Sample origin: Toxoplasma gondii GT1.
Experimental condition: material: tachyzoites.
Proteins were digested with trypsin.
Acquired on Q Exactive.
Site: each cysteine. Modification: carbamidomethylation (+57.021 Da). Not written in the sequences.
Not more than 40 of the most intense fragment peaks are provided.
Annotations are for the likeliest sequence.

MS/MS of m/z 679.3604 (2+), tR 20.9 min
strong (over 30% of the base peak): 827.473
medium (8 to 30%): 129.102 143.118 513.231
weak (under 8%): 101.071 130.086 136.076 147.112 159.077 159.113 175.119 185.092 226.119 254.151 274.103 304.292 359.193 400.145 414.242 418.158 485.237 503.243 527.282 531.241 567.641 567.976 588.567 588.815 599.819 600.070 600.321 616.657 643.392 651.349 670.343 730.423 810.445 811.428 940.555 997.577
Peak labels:
175.119 y1
643.392 y6
730.423 y7
827.473 y8
414.242 y8++
940.555 y9
997.577 y10
600.321 y12++
159.077 b2
274.103 b3
418.158 b5
531.241 b6
810.445 y8-NH3
400.145 b5-H2O
513.231 b6-H2O
503.243 a6
670.343 precursor-H2O++
185.092 int. PS
Best hit: TGDSGLPSPSVGKR
Confidence: near certain
Mods: none | Elemental formula: C56H96N18O21 | Error: +4.8 ppm | Observed mass: 1356.706 Da | Residues the ladder does not order: T1-G2, P9-K13